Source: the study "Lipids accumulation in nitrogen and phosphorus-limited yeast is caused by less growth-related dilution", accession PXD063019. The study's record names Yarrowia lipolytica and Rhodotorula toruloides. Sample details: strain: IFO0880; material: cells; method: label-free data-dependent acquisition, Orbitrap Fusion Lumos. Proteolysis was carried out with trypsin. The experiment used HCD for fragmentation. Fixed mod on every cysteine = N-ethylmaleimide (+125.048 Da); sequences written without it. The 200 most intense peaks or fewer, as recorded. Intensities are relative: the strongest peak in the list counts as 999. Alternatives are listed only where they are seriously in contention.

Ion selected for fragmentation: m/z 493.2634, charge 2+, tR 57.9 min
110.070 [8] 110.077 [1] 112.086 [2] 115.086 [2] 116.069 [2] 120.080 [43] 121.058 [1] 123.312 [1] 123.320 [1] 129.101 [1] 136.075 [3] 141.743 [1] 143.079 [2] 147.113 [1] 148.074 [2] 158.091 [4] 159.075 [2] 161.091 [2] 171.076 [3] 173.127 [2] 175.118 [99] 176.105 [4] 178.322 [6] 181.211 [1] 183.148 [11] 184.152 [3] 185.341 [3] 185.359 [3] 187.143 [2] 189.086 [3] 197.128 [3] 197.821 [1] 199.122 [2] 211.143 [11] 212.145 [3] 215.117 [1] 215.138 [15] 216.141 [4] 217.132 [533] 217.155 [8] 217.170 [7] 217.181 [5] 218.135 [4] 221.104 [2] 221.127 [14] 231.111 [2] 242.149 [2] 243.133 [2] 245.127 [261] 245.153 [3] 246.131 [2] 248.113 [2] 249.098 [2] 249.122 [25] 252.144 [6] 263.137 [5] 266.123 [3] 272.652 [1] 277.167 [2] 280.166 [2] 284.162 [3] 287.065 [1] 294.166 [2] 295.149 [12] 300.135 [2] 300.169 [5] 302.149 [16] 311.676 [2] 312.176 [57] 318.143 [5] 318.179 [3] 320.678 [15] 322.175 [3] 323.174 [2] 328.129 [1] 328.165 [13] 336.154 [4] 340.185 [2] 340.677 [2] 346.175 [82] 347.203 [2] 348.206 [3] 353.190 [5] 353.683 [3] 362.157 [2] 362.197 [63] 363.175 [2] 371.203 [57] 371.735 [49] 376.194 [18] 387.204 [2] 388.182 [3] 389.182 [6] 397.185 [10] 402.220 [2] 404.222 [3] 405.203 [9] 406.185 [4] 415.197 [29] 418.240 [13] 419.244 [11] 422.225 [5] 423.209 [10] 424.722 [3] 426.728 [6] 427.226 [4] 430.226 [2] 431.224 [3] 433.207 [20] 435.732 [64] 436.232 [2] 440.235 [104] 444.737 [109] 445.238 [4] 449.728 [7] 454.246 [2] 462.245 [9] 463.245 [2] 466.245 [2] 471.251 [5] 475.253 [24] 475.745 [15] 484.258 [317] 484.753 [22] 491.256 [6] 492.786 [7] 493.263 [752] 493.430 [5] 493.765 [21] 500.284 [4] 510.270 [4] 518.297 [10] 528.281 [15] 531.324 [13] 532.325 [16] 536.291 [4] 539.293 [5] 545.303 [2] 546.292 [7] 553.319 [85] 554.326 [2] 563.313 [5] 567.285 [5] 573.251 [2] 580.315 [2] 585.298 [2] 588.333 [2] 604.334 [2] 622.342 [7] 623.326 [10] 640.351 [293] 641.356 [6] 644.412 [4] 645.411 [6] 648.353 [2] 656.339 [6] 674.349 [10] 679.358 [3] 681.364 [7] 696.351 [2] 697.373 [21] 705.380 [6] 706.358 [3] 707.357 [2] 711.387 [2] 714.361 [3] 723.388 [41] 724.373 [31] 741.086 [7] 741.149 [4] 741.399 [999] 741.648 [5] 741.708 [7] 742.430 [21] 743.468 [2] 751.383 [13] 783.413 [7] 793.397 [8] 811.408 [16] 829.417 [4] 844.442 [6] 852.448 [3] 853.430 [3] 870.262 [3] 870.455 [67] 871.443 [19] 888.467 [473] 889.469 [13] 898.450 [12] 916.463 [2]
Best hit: PFTSIQHR
Match probability: 0.99
Precursor error: -1.9 ppm
Intensity explained: 88%
Cleavages seen: 7 of 7
Taxon: Rhodotorula toruloides
Observed mass: 984.512 Da
Stretches of unproven order: none
Peak assignments: y6 = 741.399; parent++ = 493.263; a2 = 217.132; y7 = 888.467; parent-H2O++ = 484.258; y5 = 640.351; b2 = 245.127; y7++ = 444.737; y3 = 440.235; y1 = 175.118; y4 = 553.319; b3 = 346.175; y7-H2O = 870.455; y7-H2O++ = 435.732; y6-H2O++ = 362.197; y6++ = 371.203; y2 = 312.176; imm(F) = 120.080; y6-H2O = 723.388; y6-NH3 = 724.373; b4-H2O = 415.197; FT internal = 249.122; parent-NH3++ = 484.753; parent++ isotope = 493.765; b4 = 433.207; y7-NH3 = 871.443; b7 = 811.408; y5++ = 320.678; b5-H2O = 528.281; FT-CO internal = 221.127; b3-H2O = 328.165; y7 isotope = 889.469; y2-NH3 = 295.149; y3-NH3 = 423.209; y5-NH3 = 623.326; b6 = 674.349; a5 = 518.297; b7-H2O = 793.397; imm(H) = 110.070; y5-H2O = 622.342; b5 = 546.292; a7 = 783.413; b6-H2O = 656.339; y5 isotope = 641.356; FTS-H2O internal = 318.143; y3-H2O = 422.225; y1-NH3 = 158.091; y4-NH3 = 536.291; y7++ isotope = 445.238; FTS internal = 336.154; TS internal = 189.086; a3 = 318.179; QH internal = 266.123; TS-H2O internal = 171.076; y4++ = 277.167; y4 isotope = 554.326; TSIQ internal = 430.226; y5-H2O++ = 311.676; y7-H2O++ isotope = 436.232; imm(R-NH3) = 112.086; IQ internal = 242.149; FT-H2O internal = 231.111; b2 isotope = 246.131; TS-CO internal = 161.091; y2-H2O = 294.166